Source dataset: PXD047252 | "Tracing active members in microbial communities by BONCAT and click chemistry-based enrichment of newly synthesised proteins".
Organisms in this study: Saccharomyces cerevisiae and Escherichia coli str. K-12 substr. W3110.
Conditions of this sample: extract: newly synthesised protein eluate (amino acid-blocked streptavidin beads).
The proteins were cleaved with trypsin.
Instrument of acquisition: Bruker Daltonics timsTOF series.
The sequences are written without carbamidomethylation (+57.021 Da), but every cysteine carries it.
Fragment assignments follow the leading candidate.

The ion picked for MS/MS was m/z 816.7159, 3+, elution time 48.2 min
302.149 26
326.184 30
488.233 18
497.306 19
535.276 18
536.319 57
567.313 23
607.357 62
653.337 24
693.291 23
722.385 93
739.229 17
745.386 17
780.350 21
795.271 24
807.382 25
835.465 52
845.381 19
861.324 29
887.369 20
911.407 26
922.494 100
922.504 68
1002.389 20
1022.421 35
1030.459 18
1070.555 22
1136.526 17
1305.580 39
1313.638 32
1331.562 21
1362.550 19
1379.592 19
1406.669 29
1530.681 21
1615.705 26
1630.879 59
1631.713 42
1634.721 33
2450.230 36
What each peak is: y3 = 326.184 | y5 = 536.319 | y6 = 607.357 | y7 = 722.385 | y8 = 835.465 | y9 = 922.494 | y12 = 1313.638 | b3 = 302.149 | b9 = 1022.421 | b12 = 1379.592 | b12-NH3 = 1362.550
Peptide: VMAADYENQLDEFSLDAPIVAH
ID confidence: highly likely
Also possible: none
Formula: C108H162N26O37S
Calculated monoisotopic mass: 2447.1315 Da
Mass error: -2.3 ppm
Explained intensity: 40%
Bonds covered: 10 of 21
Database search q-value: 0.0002
Protein match: Galactokinase (galK, P0A6T4)
Measured neutral mass: 2447.126 Da
Specificity: one end was not made by the enzyme